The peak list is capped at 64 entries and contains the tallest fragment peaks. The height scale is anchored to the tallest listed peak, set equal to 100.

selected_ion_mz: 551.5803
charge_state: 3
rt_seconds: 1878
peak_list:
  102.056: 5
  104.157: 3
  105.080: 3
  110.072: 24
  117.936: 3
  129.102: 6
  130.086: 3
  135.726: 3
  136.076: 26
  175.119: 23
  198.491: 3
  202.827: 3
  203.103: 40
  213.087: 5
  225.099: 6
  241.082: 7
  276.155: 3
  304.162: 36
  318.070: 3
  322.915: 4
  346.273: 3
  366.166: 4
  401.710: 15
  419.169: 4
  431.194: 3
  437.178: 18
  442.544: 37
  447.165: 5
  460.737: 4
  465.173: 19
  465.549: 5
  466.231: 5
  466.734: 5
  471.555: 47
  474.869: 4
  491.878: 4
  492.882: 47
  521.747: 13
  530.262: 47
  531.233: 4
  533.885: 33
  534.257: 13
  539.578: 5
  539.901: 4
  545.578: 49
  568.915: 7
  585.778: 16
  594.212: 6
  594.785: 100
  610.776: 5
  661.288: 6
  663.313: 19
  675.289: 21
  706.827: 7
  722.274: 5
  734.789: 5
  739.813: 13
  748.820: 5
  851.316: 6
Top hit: (pyro)-QESHEQEVNREER (0.99)
Modified residues: cyclisation to pyroglutamate on the N-terminus; Formula: C65H101N23O28; Source protein: Apolipoprotein B receptor (APOBR, Q0VD83); Species: Homo sapiens; Residues whose order the peaks leave open: Q1-E2, V8-E11
Assignments: 102.056 (immonium E); 110.072 (immonium H); 175.119 (y1); 213.087 (a2); 225.099 (internal SH); 241.082 (b2); 304.162 (y2); 401.710 (y6^2); 437.178 (a4); 442.544 (y10^3); 447.165 (b4-H2O); 465.173 (b4); 466.231 (y7^2); 466.734 (y7^2 M+1); 471.555 (y11^3); 521.747 (y8-NH3^2); 530.262 (y8^2); 545.578 (precursor-H2O^3); 585.778 (y9-H2O^2); 594.212 (b5); 594.785 (y9^2); 663.313 (y10^2); 675.289 (b11^2); 706.827 (y11^2); 722.274 (b6); 739.813 (b12^2); 851.316 (b7)

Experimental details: Sample species: Homo sapiens. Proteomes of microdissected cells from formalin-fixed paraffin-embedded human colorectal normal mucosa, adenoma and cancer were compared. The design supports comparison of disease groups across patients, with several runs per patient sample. Sample conditions: material: colorectal tissue, microdissected cells (FFPE); clinical group: cancer. Peptides were produced with trypsin as the protease. Fragmentation by HCD.